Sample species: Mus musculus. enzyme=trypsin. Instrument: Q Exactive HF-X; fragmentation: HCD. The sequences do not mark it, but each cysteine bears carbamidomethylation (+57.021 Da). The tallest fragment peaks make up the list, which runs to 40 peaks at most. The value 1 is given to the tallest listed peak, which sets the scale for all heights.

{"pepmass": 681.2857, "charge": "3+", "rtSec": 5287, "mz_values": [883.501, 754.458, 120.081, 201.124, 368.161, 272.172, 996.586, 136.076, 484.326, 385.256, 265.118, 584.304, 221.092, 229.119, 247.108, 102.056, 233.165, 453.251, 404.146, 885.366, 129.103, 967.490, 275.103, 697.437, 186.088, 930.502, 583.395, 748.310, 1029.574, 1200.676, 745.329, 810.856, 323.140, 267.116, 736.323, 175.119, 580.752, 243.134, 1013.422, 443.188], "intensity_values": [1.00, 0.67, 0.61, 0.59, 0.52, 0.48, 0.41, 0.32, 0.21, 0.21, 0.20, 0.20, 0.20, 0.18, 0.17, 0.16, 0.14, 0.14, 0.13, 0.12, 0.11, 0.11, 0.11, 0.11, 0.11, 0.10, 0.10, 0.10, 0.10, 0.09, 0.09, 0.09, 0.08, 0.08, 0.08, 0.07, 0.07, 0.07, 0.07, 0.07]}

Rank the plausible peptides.
EYEMESLFQHYCYSR 99%

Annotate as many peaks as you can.
102.056  a1
120.081  imm(F)
136.076  imm(Y)
175.119  y1
265.118  a2
275.103  b2-H2O
404.146  b3-H2O
443.188  y6^2
580.752  y8^2
736.323  y11-H2O^2
745.329  y11^2
748.310  y5
810.856  y12^2
885.366  y6
1013.422  y7

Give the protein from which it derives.
Xaa-Pro dipeptidase (Pepd, Q11136), residues 219 to 233.

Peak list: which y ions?
y1, y5, y6, y7, y8, y11 and y12.